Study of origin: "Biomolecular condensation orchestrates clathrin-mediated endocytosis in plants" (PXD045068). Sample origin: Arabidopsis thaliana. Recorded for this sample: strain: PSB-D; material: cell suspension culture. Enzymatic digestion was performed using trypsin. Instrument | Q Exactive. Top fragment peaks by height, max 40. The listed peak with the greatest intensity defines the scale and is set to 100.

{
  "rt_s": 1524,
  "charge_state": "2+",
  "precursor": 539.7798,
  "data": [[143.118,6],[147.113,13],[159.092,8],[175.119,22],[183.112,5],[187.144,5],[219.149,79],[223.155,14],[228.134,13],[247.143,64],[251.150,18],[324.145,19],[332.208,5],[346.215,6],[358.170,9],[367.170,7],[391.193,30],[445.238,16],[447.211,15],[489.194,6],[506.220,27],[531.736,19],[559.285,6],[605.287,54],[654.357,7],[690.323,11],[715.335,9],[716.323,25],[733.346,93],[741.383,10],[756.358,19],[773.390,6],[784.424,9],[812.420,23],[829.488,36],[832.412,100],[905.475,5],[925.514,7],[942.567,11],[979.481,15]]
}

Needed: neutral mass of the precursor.
Neutral mass = 2 × (m/z − 1.00728) = 1077.545 Da.

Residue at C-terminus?
R (arginine).

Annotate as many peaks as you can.
175.119 -> y1 +R; 391.193 -> y3 +TD; 506.220 -> y4 +D; 605.287 -> y5 +V; 733.346 -> y6 +Q; 832.412 -> y7 +V; 979.481 -> y8 +F; 247.143 -> b2 +VF; 346.215 -> b3 +V; 489.194 -> y4-NH3; 715.335 -> y6-H2O; 716.323 -> y6-NH3; 358.170 -> y6-H2O²⁺; 219.149 -> a2; 228.134 -> internal VQ

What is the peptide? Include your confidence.
VFVQVDTDR
Confidence: 99%
Other contenders: none in contention

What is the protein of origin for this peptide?
Calcium-binding EF hand family protein (AN1_LOCUS2300, A0A654ECX6), residues 431 to 439 (other genes whose proteins hold it: 4).

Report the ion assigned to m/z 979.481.
At m/z 979.481 the ion is y8, which denotes the last 8 residues (FVQVDTDR), charge 1+.

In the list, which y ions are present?
y1, y3, y4, y5, y6, y7 and y8.